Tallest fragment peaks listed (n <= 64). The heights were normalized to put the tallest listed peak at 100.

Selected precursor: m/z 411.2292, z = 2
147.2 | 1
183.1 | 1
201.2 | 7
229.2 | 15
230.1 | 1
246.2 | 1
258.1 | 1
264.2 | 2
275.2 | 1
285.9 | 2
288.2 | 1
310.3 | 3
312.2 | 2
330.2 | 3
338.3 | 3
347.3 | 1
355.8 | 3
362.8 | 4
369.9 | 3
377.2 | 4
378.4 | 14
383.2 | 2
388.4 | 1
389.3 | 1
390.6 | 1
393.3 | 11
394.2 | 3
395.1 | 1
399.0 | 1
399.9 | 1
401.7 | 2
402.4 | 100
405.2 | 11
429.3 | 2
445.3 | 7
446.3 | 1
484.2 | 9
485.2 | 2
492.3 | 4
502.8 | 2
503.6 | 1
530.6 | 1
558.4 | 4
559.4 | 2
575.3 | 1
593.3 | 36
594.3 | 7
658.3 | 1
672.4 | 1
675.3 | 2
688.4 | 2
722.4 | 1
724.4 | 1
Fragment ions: 393.3 y3 +FAR | 492.3 y4 +V | 593.3 y5 +T | 229.2 b2 +VE | 330.2 b3 +T | 558.4 b5-H2O | 201.2 a2 | 402.4 parent-H2O(2+) | 394.2 y3 iso1 | 559.4 b5-H2O iso1 | 594.3 y5 iso1
Peptide: VETVFAR
Confidence: firm, 99%
Molecular formula: C37H60N10O11; Monoisotopic mass: 820.4443 Da; Matched intensity: 65%; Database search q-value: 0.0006; Taxon: Mus musculus; Precursor neutral mass: 820.444 Da

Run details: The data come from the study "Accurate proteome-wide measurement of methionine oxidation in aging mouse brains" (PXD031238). The sample was obtained from Mus musculus. Conditions of this sample: strain: C57BL/6; material: brain cortex. Digested with trypsin. Mass spectrometer: Orbitrap Fusion Lumos. Fragmentation method: CID. Low-resolution MS/MS; allow 0.5 m/z on fragment masses.